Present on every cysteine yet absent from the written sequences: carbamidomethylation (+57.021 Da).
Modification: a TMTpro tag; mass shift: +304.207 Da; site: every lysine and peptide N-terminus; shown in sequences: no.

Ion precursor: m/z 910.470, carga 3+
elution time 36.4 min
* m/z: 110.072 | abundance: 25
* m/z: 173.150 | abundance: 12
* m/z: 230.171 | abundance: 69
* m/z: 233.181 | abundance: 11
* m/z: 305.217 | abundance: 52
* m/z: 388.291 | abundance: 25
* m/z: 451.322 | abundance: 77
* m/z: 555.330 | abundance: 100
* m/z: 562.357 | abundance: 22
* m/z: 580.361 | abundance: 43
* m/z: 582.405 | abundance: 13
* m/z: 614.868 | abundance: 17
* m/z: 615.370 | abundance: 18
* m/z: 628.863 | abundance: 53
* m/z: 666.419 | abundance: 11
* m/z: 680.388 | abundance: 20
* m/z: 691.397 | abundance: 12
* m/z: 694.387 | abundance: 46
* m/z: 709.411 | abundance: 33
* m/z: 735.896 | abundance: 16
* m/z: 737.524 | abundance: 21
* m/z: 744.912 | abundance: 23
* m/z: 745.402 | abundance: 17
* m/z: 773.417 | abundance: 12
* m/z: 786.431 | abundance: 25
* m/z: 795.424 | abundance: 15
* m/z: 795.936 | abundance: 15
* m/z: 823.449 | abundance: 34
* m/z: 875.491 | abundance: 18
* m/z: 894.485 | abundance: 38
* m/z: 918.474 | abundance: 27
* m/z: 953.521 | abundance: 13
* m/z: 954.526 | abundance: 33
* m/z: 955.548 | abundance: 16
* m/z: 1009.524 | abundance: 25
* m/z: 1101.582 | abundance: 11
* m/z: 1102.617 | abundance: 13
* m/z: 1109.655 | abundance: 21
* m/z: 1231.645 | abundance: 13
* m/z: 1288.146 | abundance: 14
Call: KQEDFMTTMDANEEK
Conf.: firm
Modifications: only the fixed ones | Monoisotopic mass: 2728.3870 Da | Intensity explained: 63% | Source protein: Spectrin beta chain, non-erythrocytic 1 (Sptbn1, Q62261) | Residues: 1210-1224 | Species: Mus musculus | Measured neutral mass: 2728.388 Da
Fragment ions:
* m/z: 110.072 | abundance: 25 | annotation: none
* m/z: 173.150 | abundance: 12 | annotation: none
* m/z: 230.171 | abundance: 69 | annotation: none
* m/z: 233.181 | abundance: 11 | annotation: none
* m/z: 305.217 | abundance: 52 | annotation: intact tag
* m/z: 388.291 | abundance: 25 | annotation: none
* m/z: 451.322 | abundance: 77 | annotation: y1
* m/z: 555.330 | abundance: 100 | annotation: b4++
* m/z: 562.357 | abundance: 22 | annotation: y2-H2O
* m/z: 580.361 | abundance: 43 | annotation: y2
* m/z: 582.405 | abundance: 13 | annotation: none
* m/z: 614.868 | abundance: 17 | annotation: none
* m/z: 615.370 | abundance: 18 | annotation: none
* m/z: 628.863 | abundance: 53 | annotation: b5++
* m/z: 666.419 | abundance: 11 | annotation: none
* m/z: 680.388 | abundance: 20 | annotation: none
* m/z: 691.397 | abundance: 12 | annotation: y3-H2O
* m/z: 694.387 | abundance: 46 | annotation: b6++
* m/z: 709.411 | abundance: 33 | annotation: y3
* m/z: 735.896 | abundance: 16 | annotation: b7-H2O++
* m/z: 737.524 | abundance: 21 | annotation: b1
* m/z: 744.912 | abundance: 23 | annotation: b7++
* m/z: 745.402 | abundance: 17 | annotation: none
* m/z: 773.417 | abundance: 12 | annotation: none
* m/z: 786.431 | abundance: 25 | annotation: b8-H2O++
* m/z: 795.424 | abundance: 15 | annotation: b8++
* m/z: 795.936 | abundance: 15 | annotation: none
* m/z: 823.449 | abundance: 34 | annotation: y4
* m/z: 875.491 | abundance: 18 | annotation: none
* m/z: 894.485 | abundance: 38 | annotation: y5
* m/z: 918.474 | abundance: 27 | annotation: b10++
* m/z: 953.521 | abundance: 13 | annotation: none
* m/z: 954.526 | abundance: 33 | annotation: none
* m/z: 955.548 | abundance: 16 | annotation: none
* m/z: 1009.524 | abundance: 25 | annotation: y6
* m/z: 1101.582 | abundance: 11 | annotation: none
* m/z: 1102.617 | abundance: 13 | annotation: none
* m/z: 1109.655 | abundance: 21 | annotation: b4
* m/z: 1231.645 | abundance: 13 | annotation: none
* m/z: 1288.146 | abundance: 14 | annotation: none

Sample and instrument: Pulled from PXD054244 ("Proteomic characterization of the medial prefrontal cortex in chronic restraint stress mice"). Taxon: Mus musculus. The sample: material: medial prefrontal cortex. Protein digestion was performed with trypsin. Tandem mass spectra were obtained on Orbitrap Fusion Lumos.